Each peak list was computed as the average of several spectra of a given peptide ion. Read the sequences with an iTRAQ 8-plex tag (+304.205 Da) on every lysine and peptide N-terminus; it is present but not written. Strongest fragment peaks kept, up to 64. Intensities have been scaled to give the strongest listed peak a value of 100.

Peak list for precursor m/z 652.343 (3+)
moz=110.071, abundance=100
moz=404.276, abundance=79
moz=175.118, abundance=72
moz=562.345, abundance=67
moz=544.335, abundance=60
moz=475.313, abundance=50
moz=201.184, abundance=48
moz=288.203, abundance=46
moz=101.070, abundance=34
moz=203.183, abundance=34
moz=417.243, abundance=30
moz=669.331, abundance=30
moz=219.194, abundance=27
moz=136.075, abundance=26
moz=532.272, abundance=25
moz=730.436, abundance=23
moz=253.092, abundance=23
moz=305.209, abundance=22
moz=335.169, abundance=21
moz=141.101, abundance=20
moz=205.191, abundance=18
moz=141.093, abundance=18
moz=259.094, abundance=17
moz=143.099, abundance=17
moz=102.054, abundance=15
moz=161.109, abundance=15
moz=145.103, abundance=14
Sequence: VASPAQAQ[+0.9840]EVHDELR - weak; or VASPAQ[+0.9840]AQEVHDELR - very weak
Positional isomers that this scan does not fully resolve.
From protein: Triosephosphate isomerase, cytosolic (CTIMC, P48491)
Position in protein: 176-190
Matched peaks, taking the likeliest candidate:
110.07,imm(H)
404.28,b1
175.12,y1
562.35,b3
544.34,b3-H2O
475.31,b2
288.20,y2
101.07,imm(Q)
417.24,y3
669.33,y5
532.27,y4
730.44,b5
253.09,internal HD
305.21,whole tag
335.17,y5(2+)
259.09,internal Q[+0.9840]E
102.05,imm(E)

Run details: The sample comes from Arabidopsis thaliana. These are HCD spectra.